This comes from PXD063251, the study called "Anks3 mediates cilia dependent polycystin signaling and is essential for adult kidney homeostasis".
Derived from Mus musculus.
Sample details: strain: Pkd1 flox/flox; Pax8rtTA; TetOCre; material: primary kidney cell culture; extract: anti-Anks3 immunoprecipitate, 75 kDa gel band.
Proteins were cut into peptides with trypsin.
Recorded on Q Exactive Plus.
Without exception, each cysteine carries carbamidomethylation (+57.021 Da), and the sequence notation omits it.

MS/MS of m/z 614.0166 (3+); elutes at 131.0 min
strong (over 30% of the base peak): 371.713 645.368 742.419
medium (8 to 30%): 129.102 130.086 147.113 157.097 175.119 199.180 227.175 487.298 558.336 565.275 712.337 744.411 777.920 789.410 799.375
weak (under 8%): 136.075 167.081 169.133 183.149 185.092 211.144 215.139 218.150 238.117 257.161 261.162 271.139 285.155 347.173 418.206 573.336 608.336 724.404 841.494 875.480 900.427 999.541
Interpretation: ILFAQSEPLVPSAGALAR
Conf.: firm
Not ruled out: none
Modified residues: none
Molecular formula: C84H138N22O24
Calculated mass: 1839.0254 Da
Explained intensity: 70%
Bond coverage: 9 of 17
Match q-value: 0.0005
Protein: Protein FAM83H (Fam83h, Q148V8)
Location: 276-293
Peak identities: y8 = 742.42, y7 = 645.37, y8++ = 371.71, y6 = 558.34, y1 = 175.12, y5 = 487.30, b7 = 789.41, internal-PS-CO = 157.10, b2 = 227.18, a2 = 199.18, internal-PS = 185.09, y8-H2O = 724.40, parent-NH3+++ = 608.34, b5 = 573.34, internal-PL-CO = 183.15, internal-PL = 211.14, internal-FAQ = 347.17, b9 = 999.54, internal-PS-H2O = 167.08, y9 = 841.49, internal-LF = 261.16